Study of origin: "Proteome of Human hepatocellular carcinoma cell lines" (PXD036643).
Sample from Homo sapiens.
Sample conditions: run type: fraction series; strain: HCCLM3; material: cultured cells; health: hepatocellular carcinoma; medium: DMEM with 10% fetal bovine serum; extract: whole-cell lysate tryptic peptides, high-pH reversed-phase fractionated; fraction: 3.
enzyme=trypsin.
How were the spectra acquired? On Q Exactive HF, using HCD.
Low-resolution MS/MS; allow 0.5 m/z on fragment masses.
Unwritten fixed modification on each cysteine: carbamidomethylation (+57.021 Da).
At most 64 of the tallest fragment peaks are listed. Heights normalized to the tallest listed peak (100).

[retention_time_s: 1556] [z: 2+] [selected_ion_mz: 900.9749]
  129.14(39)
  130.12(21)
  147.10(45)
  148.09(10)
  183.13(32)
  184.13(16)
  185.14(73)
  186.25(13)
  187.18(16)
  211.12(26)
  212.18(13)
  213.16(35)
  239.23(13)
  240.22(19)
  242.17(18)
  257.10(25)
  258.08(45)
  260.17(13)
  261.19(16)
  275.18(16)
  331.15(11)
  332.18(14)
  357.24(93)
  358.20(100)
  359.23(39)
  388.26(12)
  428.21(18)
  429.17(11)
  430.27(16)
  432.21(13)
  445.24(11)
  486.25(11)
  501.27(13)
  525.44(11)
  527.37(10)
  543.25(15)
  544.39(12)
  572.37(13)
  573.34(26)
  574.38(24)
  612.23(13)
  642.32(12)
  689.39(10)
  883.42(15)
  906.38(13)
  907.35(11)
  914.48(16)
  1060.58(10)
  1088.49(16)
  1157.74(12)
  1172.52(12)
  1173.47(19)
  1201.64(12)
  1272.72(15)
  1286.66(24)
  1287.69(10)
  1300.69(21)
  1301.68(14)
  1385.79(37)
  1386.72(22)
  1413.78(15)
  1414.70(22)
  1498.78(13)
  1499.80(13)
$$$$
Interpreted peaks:
- 147.10: y1
- 275.18: y2
- 388.26: y3
- 501.27: y4
- 914.48: y7
- 1157.74: y9
- 1286.66: y10
- 1414.70: y11
- 213.16: b2
- 1172.52: b10
- 1300.69: b11
- 1413.78: b12
- 129.14: y1-H2O
- 257.10: y2-H2O
- 185.14: a2
- 1498.78: a13
- 1287.69: y10+i
- 1301.68: b11+i
Ranking:
#1 LVSSQEQDREQLIQK, 0.99
Mods: none | Elemental formula: C75H129N23O28 | Monoisotopic mass: 1799.9377 Da | Precursor mass error: -1.4 ppm | Matched intensity: 31% | Cleavages seen: 10 of 14 | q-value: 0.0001 | Species: Homo sapiens | Precursor neutral mass: 1799.935 Da | Residues the ladder does not order: L1-V2, Q7-D8, R9-E10